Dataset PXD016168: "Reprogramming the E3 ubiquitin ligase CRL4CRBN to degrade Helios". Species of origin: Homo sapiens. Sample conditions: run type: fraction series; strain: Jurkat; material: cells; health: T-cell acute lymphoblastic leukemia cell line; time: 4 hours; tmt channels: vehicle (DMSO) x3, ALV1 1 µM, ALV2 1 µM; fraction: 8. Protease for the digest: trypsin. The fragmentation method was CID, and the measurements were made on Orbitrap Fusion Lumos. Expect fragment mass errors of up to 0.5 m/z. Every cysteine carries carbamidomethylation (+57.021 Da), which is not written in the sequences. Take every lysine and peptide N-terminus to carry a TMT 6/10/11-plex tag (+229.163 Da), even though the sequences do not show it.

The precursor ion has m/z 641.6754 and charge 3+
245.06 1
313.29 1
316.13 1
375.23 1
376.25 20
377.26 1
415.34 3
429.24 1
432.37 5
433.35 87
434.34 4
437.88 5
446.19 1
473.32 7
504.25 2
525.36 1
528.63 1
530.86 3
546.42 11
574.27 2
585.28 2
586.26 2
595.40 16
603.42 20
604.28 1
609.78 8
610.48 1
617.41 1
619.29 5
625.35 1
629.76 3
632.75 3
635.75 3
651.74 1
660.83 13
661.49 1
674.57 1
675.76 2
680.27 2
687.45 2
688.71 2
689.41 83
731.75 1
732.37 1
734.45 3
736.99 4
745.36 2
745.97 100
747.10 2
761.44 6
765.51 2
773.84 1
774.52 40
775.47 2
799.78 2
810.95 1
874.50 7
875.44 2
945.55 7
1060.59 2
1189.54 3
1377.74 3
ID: GNSCILADEMGLGK 99%
Modifications: only the fixed ones; Error: +1.9 ppm; Explained intensity: 87%; Bond coverage: 9 of 13; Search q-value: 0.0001; Source protein: Chromodomain-helicase-DNA-binding protein 1 (CHD1, O14646); Precursor neutral mass: 1922.004 Da
Peak identities:
376.25  y1+
433.35  y2+
546.42  y3+
603.42  y4+
734.45  y5+
432.37  y6++
761.44  b5+
874.50  b6+
945.55  b7+
473.32  b7++
1060.59  b8+
530.86  b8++
1189.54  b9+
595.40  b9++
660.83  b10++
1377.74  b11+
689.41  b11++
745.97  b12++
774.52  b13++
415.34  y2-H2O+
736.99  b12-H2O++
635.75  precursor-H2O+++
377.26  y1+ 13C
434.34  y2+ 13C
604.28  y4+ 13C
875.44  b6+ 13C